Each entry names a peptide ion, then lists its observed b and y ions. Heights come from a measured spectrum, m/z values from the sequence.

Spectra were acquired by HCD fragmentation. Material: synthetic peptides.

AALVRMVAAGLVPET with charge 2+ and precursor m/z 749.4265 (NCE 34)
[120.066,3.0] "y1"
[249.108,7.0] "y2"
[256.166,1.0] "b3"
[346.161,100.0] "y3"
[445.229,5.0] "y4"
[470.773,1.0] "b10^2+"
[511.335,3.0] "b5"
[642.376,1.0] "b6"
[741.444,3.0] "b7"
[812.481,4.0] "b8"
[883.518,4.0] "b9"
[940.540,27.0] "b10"
[1053.624,44.0] "b11"
[1152.692,58.0] "b12"

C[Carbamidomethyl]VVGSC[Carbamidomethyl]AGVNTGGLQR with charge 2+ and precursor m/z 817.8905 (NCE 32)
[175.119,22.5] "y1"
[260.106,100.0] "b2"
[303.178,7.5] "y2"
[359.175,27.5] "b3"
[416.196,7.5] "b4"
[530.305,15.0] "y5"
[631.352,15.0] "y6"
[688.341,10.0] "y14^2+"
[745.395,55.0] "y7"
[901.485,60.0] "y9"
[972.522,45.0] "y10"
[1132.553,35.0] "y11"
[1219.585,32.5] "y12"
[1276.606,95.0] "y13"
[1375.675,57.5] "y14"

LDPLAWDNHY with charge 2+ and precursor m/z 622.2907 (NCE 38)
[182.081,53.0] "y1"
[229.118,30.0] "b2"
[319.140,100.0] "y2"
[326.171,18.0] "b3"
[433.183,36.0] "y3"
[548.210,22.0] "y4"
[734.289,38.0] "y5"
[805.326,83.0] "y6"
[918.410,37.0] "y7"
[1015.463,10.0] "y8"

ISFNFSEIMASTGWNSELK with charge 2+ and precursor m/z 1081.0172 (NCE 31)
[147.113,12.2] "y1"
[201.123,12.2] "b2"
[260.197,14.3] "y2"
[348.192,6.1] "b3"
[389.239,4.1] "y3"
[462.235,12.2] "b4"
[476.271,22.4] "y4"
[590.314,28.6] "y5"
[609.303,16.3] "b5"
[776.394,16.3] "y6"
[825.378,14.3] "b7"
[833.415,36.7] "y7"
[934.463,34.7] "y8"
[938.462,6.1] "b8"
[1021.495,67.3] "y9"
[1069.502,4.1] "b9"
[1092.532,67.3] "y10"
[1223.573,100.0] "y11"
[1336.657,55.1] "y12"
[1465.699,28.6] "y13"
[1552.731,49.0] "y14"
[1699.800,12.2] "y15"

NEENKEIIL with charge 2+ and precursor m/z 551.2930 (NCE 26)
[132.102,22.0] "y1"
[244.093,12.0] "b2"
[245.186,28.0] "y2"
[372.662,6.0] "b6^2+"
[373.135,3.0] "b3"
[429.204,11.0] "b7^2+"
[485.746,4.0] "b8^2+"
[729.451,5.0] "y6"
[744.316,25.0] "b6"
[857.400,100.0] "b7"
[970.484,23.0] "b8"

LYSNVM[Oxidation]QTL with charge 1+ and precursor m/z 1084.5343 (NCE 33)
[132.102,16.0] "y1"
[277.155,100.0] "b2"
[361.208,28.0] "y3"
[364.187,26.0] "b3"
[478.230,50.0] "b4"
[508.244,62.0] "y4"
[577.298,98.0] "b5"
[607.312,10.0] "y5"
[724.333,28.0] "b6"
[953.440,8.0] "b8"

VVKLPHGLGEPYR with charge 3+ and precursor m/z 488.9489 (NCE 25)
[175.119,1.0] "y1"
[199.144,13.0] "b2"
[337.721,6.0] "b6^2+"
[366.232,4.0] "b7^2+"
[422.774,3.0] "b8^2+"
[435.235,6.0] "y3"
[464.735,9.0] "y8^2+"
[513.262,23.0] "y9^2+"
[515.806,3.0] "b10^2+"
[569.804,13.0] "y10^2+"
[621.299,12.0] "y5"
[633.851,100.0] "y11^2+"
[683.385,23.0] "y12^2+"
[734.383,3.0] "y6"
[791.405,15.0] "y7"
[928.464,2.0] "y8"
[1025.516,6.0] "y9"